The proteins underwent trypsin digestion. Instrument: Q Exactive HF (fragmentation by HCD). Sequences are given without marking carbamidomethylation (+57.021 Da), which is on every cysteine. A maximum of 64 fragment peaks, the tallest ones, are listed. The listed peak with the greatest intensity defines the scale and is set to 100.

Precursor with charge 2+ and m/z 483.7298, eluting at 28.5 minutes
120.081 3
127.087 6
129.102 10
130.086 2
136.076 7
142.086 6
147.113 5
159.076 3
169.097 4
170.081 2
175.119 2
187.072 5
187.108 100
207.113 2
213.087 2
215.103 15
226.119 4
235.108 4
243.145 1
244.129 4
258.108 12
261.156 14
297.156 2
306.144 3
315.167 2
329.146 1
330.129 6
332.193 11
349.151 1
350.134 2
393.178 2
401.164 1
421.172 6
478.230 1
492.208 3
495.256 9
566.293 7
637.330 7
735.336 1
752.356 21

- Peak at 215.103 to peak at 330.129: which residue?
  Measured gap 115.026 versus residue mass 115.027: a match to aspartate (D).

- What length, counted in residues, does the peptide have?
  9 residues in total.

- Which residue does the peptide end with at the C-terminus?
  Lysine, K.

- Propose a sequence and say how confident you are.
  DVDAAYANK (confidence 0.99)

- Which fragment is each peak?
    129.102 y1-H2O+
  130.086 y1-NH3+
  136.076 immonium Y
  147.113 y1+
  159.076 DA-CO internal
  187.072 DA internal
  187.108 a2+
  207.113 AY-CO internal
  215.103 b2+
  235.108 AY internal
  243.145 y2-H2O+
  244.129 y2-NH3+
  258.108 DAA internal
  261.156 y2+
  306.144 AAY internal
  315.167 y3-NH3+
  330.129 b3+
  332.193 y3+
  349.151 YAN internal
  401.164 b4+
  421.172 DAAY internal
  478.230 y4-NH3+
  495.256 y4+
  566.293 y5+
  637.330 y6+
  735.336 y7-NH3+
  752.356 y7+

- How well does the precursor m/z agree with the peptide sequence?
  Theoretical m/z 483.7300; mass error -0.4 ppm.

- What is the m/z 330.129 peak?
  The peak at m/z 330.129 is assigned to b3+, which represents the first 3 residues (DVD), charge 1+.

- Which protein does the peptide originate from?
  Keratin, type II cytoskeletal 71 (KRT71, Q3SY84), residues 240 to 248.